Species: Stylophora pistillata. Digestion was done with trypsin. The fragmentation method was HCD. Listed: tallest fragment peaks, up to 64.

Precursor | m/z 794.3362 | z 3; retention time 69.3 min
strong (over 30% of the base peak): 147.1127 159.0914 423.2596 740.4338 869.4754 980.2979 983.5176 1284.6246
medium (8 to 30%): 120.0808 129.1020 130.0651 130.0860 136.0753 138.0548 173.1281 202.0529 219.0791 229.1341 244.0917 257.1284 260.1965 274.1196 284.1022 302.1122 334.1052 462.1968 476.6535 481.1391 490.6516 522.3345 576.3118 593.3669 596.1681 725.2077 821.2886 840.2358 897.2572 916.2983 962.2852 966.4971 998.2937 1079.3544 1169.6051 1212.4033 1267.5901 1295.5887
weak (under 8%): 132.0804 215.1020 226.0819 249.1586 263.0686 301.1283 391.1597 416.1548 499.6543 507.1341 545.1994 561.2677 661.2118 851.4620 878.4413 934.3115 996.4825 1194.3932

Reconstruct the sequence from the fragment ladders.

The precursor has m/z 794.3362 and charge 3+, which gives a neutral mass of 2379.987 Da.

From the C-terminus, the y series, with water plus one proton (19.018) as its origin:
y1 147.1127: +128.0949 = K
y2 260.1965: +113.0838 = L/I
y3 423.2596: +163.0631 = Y
y4 522.3345: +99.0749 = V
y5 593.3669: +71.0324 = A
y6 740.4338: +147.0669 = F
y7 869.4754: +129.0416 = E
y8 983.5176: +114.0422 = N
y9 1169.6051: +186.0875 = W
y10 1284.6246: +115.0195 = D
From the final y ion to the whole peptide (MH+): 1096.37 = residues not identified by this step

b ions: N-terminus first, starting mass one proton (1.007):
b2 219.0791: +218.0718 = a gap that may be A + M(+15.99), or M + S (this step gives no order)
b3 334.1052: +115.0261 = D
b4 481.1391: +147.0339 = M(+15.99)
b5 596.1681: +115.0290 = D
b6 725.2077: +129.0396 = E
b7 840.2358: +115.0281 = D
b8 897.2572: +57.0214 = G
b ion 1212.4033: +315.1461 = residues not identified by this step

Across the two ladders, b 897.2572 to the complement of y 1284.6246: 200.12 = a gap that may be L/I + S, or T + V (this step gives no order)

These steps get as far as (218.0718 Da)DM[Oxidation]DEDG(200.12 Da)DWNEFAVYLK, leaving the gaps open. Leu and Ile weigh the same, so both are written L.

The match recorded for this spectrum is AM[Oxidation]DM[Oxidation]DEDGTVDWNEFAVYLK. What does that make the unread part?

218.0718: AM[Oxidation], 218.073 by calculation
200.12: TV, 200.116 by calculation
Calculated mass 2379.988 Da; observed 2379.987 Da.

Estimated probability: 0.99
Peaks accounted for: 120.0808 imm(F) | 129.1020 y1-H2O | 130.0860 y1-NH3 | 136.0753 imm(Y) | 147.1127 y1 | 159.0914 imm(W) | 215.1020 internal VD | 219.0791 b2 | 226.0819 internal NE-H2O | 244.0917 internal NE | 260.1965 y2 | 263.0686 internal M[Oxidation]D | 274.1196 internal DW-CO | 301.1283 internal WN | 302.1122 internal DW | 334.1052 b3 | 391.1597 internal NEF | 416.1548 internal DWN | 423.2596 y3 | 462.1968 internal NEFA | 481.1391 b4 | 522.3345 y4 | 545.1994 internal DWNE | 593.3669 y5 | 596.1681 b5 | 661.2118 b6-CH4SO | 725.2077 b6 | 740.4338 y6 | 840.2358 b7 | 851.4620 y7-H2O | 869.4754 y7 | 897.2572 b8 | 934.3115 b9-CH4SO | 966.4971 y8-NH3 | 980.2979 b9-H2O | 983.5176 y8 | 1079.3544 b10-H2O | 1169.6051 y9 | 1194.3932 b11-H2O | 1212.4033 b11 | 1267.5901 y10-NH3 | 1284.6246 y10